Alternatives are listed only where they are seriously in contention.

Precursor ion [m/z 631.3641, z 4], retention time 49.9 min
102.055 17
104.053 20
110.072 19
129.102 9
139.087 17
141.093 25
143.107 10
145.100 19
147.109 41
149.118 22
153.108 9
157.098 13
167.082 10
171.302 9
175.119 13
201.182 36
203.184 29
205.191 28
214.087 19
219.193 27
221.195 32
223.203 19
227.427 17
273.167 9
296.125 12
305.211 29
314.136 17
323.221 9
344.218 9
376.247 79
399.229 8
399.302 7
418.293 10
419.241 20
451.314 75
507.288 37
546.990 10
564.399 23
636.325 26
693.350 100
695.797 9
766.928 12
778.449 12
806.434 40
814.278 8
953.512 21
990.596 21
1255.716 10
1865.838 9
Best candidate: (itraq8)-AMEGIFM(ox)K(itraq8)PSELLK(itraq8), 0.99
PTMs: an iTRAQ 8-plex tag on the N-terminus, oxidation on M7, an iTRAQ 8-plex tag on K8 and an iTRAQ 8-plex tag on K14; Calculated mass: 2521.4416 Da; Error: -5.7 ppm; Matched intensity: 46%; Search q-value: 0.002
Annotation: y1 451.314; y2 564.399; y6 990.596; b1 376.247; b2 507.288; b3 636.325; b4 693.350; b5 806.434; b6 953.512; b8(2+) 766.928; immonium E 102.055; immonium M 104.053; tag ion 305.211

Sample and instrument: This sample is of Capra hircus origin. Experimental condition: strain: Anhui white goat; material: ovary; itraq mix: prepubertal and pubertal ovaries. Peptides were produced with trypsin as the protease. The experiment used Q Exactive HF as its mass spectrometer.